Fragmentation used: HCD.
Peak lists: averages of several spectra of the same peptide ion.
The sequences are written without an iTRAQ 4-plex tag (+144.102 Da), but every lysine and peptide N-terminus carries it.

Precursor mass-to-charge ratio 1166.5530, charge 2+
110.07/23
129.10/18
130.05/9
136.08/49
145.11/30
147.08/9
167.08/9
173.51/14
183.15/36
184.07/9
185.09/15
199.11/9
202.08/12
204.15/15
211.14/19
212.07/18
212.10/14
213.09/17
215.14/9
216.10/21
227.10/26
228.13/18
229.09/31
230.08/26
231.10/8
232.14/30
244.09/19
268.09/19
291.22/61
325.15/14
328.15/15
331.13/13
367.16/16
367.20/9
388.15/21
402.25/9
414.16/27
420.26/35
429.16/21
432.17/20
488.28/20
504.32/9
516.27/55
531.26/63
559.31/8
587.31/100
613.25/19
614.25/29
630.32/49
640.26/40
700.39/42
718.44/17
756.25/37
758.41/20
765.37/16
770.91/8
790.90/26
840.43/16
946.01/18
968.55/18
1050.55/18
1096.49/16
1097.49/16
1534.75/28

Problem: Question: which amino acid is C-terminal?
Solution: It is lysine (K).

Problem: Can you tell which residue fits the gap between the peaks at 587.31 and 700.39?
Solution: The spacing comes out at 113.08. That corresponds to leucine or isoleucine (L/I), residue mass 113.08.

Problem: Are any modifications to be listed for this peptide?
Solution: Yes, the peptide is modified: phosphorylation on S11.

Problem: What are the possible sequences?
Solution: SFHAIPIEVFS[+79.9663]DTEDEK - very strong

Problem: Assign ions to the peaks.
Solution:
imm. H	110.07
whole tag	145.11
a1	204.15
b1	232.14
y1	291.22
y2-H2O	402.25
y2	420.26
a3	488.28
b3	516.27
a4	559.31
b4	587.31
b5	700.39
y5	765.37
y8-H3PO4	1096.49
y8-H3PO4 isotope	1097.49
y12-H3PO4	1534.75